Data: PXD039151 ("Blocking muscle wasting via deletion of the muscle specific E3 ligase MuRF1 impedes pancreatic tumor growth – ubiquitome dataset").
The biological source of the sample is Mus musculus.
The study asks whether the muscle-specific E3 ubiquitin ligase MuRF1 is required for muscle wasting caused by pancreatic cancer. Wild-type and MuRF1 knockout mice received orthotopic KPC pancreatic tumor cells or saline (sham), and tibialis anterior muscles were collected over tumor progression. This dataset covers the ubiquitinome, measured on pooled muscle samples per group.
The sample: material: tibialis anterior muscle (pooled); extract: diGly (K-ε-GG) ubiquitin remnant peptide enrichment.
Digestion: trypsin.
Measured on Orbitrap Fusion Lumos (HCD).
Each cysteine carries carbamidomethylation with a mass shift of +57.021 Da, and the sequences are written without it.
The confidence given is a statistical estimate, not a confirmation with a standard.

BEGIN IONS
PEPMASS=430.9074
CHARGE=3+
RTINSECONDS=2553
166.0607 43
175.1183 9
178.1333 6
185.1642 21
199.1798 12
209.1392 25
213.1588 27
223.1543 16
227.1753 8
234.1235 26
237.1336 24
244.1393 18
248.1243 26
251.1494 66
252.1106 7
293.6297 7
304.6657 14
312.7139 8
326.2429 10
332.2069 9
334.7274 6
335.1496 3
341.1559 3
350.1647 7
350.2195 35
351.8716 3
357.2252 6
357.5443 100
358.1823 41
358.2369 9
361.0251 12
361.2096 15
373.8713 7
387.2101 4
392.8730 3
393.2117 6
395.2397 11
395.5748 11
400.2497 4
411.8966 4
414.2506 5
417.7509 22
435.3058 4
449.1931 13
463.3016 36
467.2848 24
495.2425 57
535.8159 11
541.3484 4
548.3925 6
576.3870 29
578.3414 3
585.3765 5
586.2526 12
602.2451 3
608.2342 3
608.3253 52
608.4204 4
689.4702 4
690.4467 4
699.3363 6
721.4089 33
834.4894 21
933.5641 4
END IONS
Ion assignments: 175.1183 -> y1+ +R, 335.1496 -> y2+ +C, 449.1931 -> y3+ +N, 602.2451 -> y4+ +H(+15.99), 393.2117 -> y9+++, 251.1494 -> b2+ +IH, 350.2195 -> b3+ +V, 463.3016 -> b4+ +L, 576.3870 -> b5+ +I, 689.4702 -> b6+ +L, 332.2069 -> b3-H2O+, 223.1543 -> a2+, 435.3058 -> a4+, 548.3925 -> a5+, 326.2429 -> int. VLI
Candidate: IHVLILH(+15.99)NCR
Estimated confidence: more likely than not
Measured neutral mass: 1289.700 Da